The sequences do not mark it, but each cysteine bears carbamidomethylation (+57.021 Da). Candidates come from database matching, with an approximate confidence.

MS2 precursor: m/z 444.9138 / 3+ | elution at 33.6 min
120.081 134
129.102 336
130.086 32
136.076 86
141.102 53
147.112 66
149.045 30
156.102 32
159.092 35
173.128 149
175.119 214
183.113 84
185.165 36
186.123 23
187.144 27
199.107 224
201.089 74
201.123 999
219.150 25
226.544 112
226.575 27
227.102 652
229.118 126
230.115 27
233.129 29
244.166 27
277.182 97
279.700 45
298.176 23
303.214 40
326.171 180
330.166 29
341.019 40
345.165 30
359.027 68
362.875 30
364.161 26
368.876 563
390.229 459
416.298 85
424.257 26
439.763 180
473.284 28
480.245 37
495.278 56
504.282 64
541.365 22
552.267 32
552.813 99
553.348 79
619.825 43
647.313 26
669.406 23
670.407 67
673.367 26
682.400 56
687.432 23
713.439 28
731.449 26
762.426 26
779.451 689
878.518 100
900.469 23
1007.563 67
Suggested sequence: DLPEVPEHIKR
ID confidence: 50%
Lower-ranked matches: DIPEVPEHIKR [50%]
Leucine and isoleucine cannot be told apart here.
Measured neutral mass: 1331.720 Da
Peaks accounted for, taking the likeliest candidate:
  175.119 y1
  199.107 int PE-CO
  201.123 a2
  227.102 int PE
  229.118 b2
  277.182 y4²⁺
  298.176 a3
  303.214 y2
  326.171 b3
  364.161 int PEH
  368.876 y9³⁺
  390.229 y6²⁺
  416.298 y3
  439.763 y7²⁺
  495.278 y8-H2O²⁺
  504.282 y8²⁺
  552.267 int PEVPE
  552.813 y9²⁺
  682.400 y5
  762.426 y6-NH3
  779.451 y6
  878.518 y7
  1007.563 y8

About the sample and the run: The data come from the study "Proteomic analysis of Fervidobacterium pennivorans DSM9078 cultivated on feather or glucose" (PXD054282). Origin (species): Fervidobacterium pennivorans DSM 9078. The sample: strain: DSM 9078; genome: CP003260. Protease used: trypsin. Spectra were acquired on Orbitrap Exploris 480.